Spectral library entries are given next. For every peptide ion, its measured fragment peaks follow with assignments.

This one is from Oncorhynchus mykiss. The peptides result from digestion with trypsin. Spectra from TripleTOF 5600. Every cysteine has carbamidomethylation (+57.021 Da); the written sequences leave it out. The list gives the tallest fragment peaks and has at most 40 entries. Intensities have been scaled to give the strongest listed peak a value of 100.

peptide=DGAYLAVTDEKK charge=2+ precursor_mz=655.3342
215.154 ... 5
216.093 ... 11
240.134 ... 18
244.093 ... 59 = b3
249.160 ... 8
250.159 ... 5
258.167 ... 5
275.203 ... 13 = y2
277.160 ... 11
298.138 ... 8
312.151 ... 10
348.183 ... 11
362.136 ... 8
379.154 ... 10
386.245 ... 11 = y3-H2O
404.250 ... 16 = y3
407.149 ... 26 = b4
423.184 ... 8
445.206 ... 8
475.239 ... 11
519.271 ... 11 = y4
520.235 ... 14 = b5
533.790 ... 11 = y9++
557.297 ... 8
591.262 ... 8
591.312 ... 19
620.325 ... 29 = y5
690.349 ... 11 = b7
719.396 ... 40 = y6
772.415 ... 13 = y7-H2O
790.426 ... 100 = y7
825.375 ... 8
840.369 ... 5
853.473 ... 8
879.479 ... 13
885.495 ... 5 = y8-H2O
903.514 ... 46 = y8
987.478 ... 6
1066.526 ... 11
1066.604 ... 19
ID confidence: confident, 99%

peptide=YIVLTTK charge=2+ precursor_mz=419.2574
203.120 ... 2
204.135 ... 3
213.155 ... 4
215.134 ... 2
223.156 ... 4
248.160 ... 8 = y2
249.163 ... 39
250.158 ... 6
251.147 ... 8
277.154 ... 21 = b2
288.967 ... 4
349.204 ... 13 = y3
361.216 ... 4
393.215 ... 7
437.246 ... 6
462.291 ... 20 = y4
543.342 ... 9
561.359 ... 100 = y5
562.345 ... 4
575.333 ... 3
586.374 ... 10
635.347 ... 20
637.331 ... 34
656.420 ... 3
661.328 ... 3
674.445 ... 23 = y6
687.214 ... 2
690.307 ... 2
699.451 ... 3
700.472 ... 3
707.410 ... 3
721.417 ... 3
723.384 ... 4
969.496 ... 1
986.572 ... 1
1011.439 ... 1
ID confidence: confident, 99%